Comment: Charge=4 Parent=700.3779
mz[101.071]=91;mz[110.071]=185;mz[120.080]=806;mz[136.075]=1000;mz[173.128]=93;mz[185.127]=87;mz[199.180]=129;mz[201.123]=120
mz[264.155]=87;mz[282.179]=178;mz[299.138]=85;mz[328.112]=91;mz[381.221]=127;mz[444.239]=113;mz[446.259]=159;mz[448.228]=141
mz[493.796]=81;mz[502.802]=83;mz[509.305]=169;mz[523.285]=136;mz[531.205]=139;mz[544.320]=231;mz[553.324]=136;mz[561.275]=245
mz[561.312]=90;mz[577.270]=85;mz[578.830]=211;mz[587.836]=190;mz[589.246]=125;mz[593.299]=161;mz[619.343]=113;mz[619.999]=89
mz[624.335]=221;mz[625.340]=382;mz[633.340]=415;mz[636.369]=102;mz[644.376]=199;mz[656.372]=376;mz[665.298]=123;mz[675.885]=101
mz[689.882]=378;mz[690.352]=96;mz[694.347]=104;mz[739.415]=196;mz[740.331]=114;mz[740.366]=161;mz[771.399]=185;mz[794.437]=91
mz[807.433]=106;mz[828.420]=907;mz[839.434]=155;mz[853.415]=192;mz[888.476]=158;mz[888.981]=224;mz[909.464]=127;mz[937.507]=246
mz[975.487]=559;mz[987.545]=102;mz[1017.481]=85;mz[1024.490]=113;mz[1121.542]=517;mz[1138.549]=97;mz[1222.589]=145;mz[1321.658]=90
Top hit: VLRGHQLSITC(cam)LVVTPDDSAIFSAAK, 99%
Modified residues: carbamidomethylation on C11; Calculated mass: 2797.4796 Da; Precursor mass error: +1.0 ppm; Matched intensity: 38%; From protein: U3 small nucleolar RNA-interacting protein 2 (RRP9, O43818); Location: 141-166; Species: Homo sapiens; Neutral mass: 2797.482 Da; Order not fixed by the main ion series: V1-S8, S19-A20, F22-K26
Interpreted peaks: [(523.285, "y5"), (636.369, "y6"), (794.437, "y8"), (909.464, "y9"), (1024.490, "y10"), (1121.542, "y11"), (561.275, "y11++"), (1222.589, "y12"), (1321.658, "y13"), (446.259, "b8++"), (502.802, "b9++"), (553.324, "b10++"), (633.340, "b11++"), (689.882, "b12++"), (739.415, "b13++"), (201.123, "y2-NH3"), (619.343, "y6-NH3"), (493.796, "b9-H2O++"), (544.320, "b10-H2O++"), (624.335, "b11-H2O++"), (328.112, "int(PDD)"), (101.071, "Q immonium"), (110.071, "H immonium"), (120.080, "F immonium")]

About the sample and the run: Source organism: Homo sapiens. Sample details: strain: HEK293; material: cells; method: SILAC labelling; fraction: 09. Digestion: trypsin. The peptide ions were fragmented by HCD.